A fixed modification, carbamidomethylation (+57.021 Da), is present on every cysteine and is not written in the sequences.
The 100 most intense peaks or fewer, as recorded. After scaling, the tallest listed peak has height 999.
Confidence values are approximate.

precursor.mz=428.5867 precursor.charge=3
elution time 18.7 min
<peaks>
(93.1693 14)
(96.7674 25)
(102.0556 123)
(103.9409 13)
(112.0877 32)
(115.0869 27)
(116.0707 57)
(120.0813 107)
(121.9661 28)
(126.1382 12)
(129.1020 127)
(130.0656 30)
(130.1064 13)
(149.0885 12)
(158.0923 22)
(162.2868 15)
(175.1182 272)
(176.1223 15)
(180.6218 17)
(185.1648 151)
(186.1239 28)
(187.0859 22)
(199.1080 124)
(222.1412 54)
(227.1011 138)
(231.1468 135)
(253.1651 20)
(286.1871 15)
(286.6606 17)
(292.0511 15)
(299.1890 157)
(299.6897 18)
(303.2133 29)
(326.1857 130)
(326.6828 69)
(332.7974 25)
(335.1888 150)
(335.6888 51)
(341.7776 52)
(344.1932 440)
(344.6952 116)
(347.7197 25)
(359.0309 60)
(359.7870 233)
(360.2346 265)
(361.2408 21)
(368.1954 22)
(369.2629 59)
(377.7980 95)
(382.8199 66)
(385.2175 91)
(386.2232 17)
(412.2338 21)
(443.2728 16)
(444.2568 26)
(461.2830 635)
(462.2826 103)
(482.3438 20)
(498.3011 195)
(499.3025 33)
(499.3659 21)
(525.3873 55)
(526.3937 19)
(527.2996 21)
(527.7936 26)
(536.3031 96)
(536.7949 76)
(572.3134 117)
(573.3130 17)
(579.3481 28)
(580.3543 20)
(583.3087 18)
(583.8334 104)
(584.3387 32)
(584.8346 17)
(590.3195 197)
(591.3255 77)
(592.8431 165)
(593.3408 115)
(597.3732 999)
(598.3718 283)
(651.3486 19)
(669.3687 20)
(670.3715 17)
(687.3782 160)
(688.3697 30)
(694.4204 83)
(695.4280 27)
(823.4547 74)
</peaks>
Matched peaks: 175.1182 = y1 +R, 303.2133 = y2 +K, 360.2346 = y3 +G, 180.6218 = y3++, 461.2830 = y4 +T, 231.1468 = y4++, 590.3195 = y5 +E, 687.3782 = y6 +P, 344.1932 = y6++, 536.3031 = y9++ +RLD, 592.8431 = y10++ +I, 369.2629 = b3 +VIR, 482.3438 = b4 +L, 597.3732 = b5 +D, 299.1890 = b5++, 694.4204 = b6 +P, 347.7197 = b6++, 823.4547 = b7 +E, 412.2338 = b7++, 158.0923 = y1-NH3, 286.1871 = y2-NH3, 443.2728 = y4-H2O, 444.2568 = y4-NH3, 222.1412 = y4-H2O++, 572.3134 = y5-H2O, 286.6606 = y5-H2O++, 669.3687 = y6-H2O, 335.1888 = y6-H2O++, 527.2996 = y9-H2O++, 527.7936 = y9-NH3++, 583.8334 = y10-H2O++, 185.1648 = a2, 186.1239 = int GK, 199.1080 = int PE-CO, 227.1011 = int PE, 385.2175 = int RLD, 498.3011 = int IRLD, 102.0556 = imm. E, 112.0877 = imm. R-NH3, 176.1223 = y1 isotope, 299.6897 = b5++ isotope, 335.6888 = y6-H2O++ isotope, 344.6952 = y6++ isotope, 361.2408 = y3 isotope, 386.2232 = int RLD isotope, 462.2826 = y4 isotope, 499.3025 = int IRLD isotope, 573.3130 = y5-H2O isotope, 584.3387 = y10-H2O++ isotope, 591.3255 = y5 isotope, 593.3408 = y10++ isotope, 598.3718 = b5 isotope, 670.3715 = y6-H2O isotope, 695.4280 = b6 isotope
Peptide: VIRLDPETGKR
Confidence: 0.99
Chemical formula: C55H98N18O17; Cleavages seen: 10 of 10; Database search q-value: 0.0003; Species: Rattus norvegicus; Precursor neutral mass: 1282.738 Da; Order not shown by the fragments: none

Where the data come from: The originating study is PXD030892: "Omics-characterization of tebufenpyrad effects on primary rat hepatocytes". This one is from Rattus norvegicus. Sample conditions: treatment: vehicle (DMSO); dose: 0 µM (1% DMSO); time: 24 h. Protease: trypsin. The mass spectrometer was Q Exactive.